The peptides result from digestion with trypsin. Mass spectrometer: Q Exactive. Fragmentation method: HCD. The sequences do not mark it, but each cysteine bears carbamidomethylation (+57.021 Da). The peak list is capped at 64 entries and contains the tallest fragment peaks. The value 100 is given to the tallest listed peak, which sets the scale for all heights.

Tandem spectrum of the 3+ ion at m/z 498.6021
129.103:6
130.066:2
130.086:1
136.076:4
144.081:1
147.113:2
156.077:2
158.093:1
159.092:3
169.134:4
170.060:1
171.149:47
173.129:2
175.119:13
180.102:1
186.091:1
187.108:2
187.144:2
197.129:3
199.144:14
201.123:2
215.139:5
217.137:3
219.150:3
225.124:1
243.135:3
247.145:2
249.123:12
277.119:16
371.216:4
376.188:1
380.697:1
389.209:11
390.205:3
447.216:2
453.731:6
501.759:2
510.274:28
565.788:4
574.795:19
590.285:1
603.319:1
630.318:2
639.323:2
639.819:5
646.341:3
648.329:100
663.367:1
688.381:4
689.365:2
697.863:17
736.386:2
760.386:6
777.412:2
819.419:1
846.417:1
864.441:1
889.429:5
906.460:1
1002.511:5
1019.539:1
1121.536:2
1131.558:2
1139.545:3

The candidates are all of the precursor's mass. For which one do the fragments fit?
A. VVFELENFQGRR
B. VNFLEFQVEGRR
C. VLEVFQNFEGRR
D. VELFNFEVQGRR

Choose A, VVFELENFQGRR.

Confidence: 0.99
Labelled peaks:
y1-NH3 158.093
a2 171.149
y1 175.119
b2 199.144
EL-CO internal 215.139
VF-CO internal 219.150
EL-H2O internal 225.124
EL internal 243.135
VF internal 247.145
FE-CO internal 249.123
FE internal 277.119
y3-NH3 371.216
VFE internal 376.188
y6-NH3++ 380.697
y6++ 389.209
FEL internal 390.205
y7++ 453.731
y8-NH3++ 501.759
y8++ 510.274
y9-H2O++ 565.788
y9++ 574.795
y10-H2O++ 639.323
y10-NH3++ 639.819
y5-NH3 646.341
y10++ 648.329
y5 663.367
y11++ 697.863
y6-NH3 760.386
y6 777.412
y7-NH3 889.429
y7 906.460
y8-NH3 1002.511
y8 1019.539
y9-NH3 1131.558